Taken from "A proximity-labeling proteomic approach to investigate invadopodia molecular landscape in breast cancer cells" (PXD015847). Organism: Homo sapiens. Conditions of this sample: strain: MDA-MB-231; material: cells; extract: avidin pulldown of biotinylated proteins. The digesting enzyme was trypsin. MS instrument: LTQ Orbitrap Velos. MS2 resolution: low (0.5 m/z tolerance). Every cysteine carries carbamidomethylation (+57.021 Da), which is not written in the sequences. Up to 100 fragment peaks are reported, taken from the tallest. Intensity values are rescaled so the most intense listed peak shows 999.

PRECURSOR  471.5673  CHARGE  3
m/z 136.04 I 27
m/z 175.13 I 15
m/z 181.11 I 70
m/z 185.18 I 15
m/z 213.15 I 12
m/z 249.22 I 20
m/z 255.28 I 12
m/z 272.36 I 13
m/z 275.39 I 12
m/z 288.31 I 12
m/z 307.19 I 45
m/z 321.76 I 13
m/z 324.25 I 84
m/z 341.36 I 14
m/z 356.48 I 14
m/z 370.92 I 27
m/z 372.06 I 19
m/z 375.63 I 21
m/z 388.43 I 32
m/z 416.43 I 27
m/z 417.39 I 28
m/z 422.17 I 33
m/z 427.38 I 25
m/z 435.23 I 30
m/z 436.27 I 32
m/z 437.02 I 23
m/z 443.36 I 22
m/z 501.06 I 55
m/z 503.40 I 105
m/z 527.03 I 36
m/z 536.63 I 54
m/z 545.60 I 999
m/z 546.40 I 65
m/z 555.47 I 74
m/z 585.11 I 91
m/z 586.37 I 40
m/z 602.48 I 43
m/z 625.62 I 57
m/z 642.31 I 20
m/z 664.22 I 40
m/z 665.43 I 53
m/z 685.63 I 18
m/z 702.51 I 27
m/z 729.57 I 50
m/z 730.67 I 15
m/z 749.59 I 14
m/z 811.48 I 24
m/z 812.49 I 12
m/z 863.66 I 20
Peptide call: YCPENFVDIKK
Match probability: 99%
Also possible: n/a
Modifications: only the fixed ones; Calculated mass: 1411.6806 Da; Precursor error: -0.4 ppm; Matched intensity: 52%; Bonds covered: 6 of 10; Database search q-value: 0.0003; Neutral mass: 1411.680 Da
Fragment matches:
324.25: b(2)
388.43: y(3)
503.40: y(4)
545.60: y(9)^2
602.48: y(5)
664.22: b(5)
811.48: b(6)
812.49: b(6) 13C
863.66: y(7)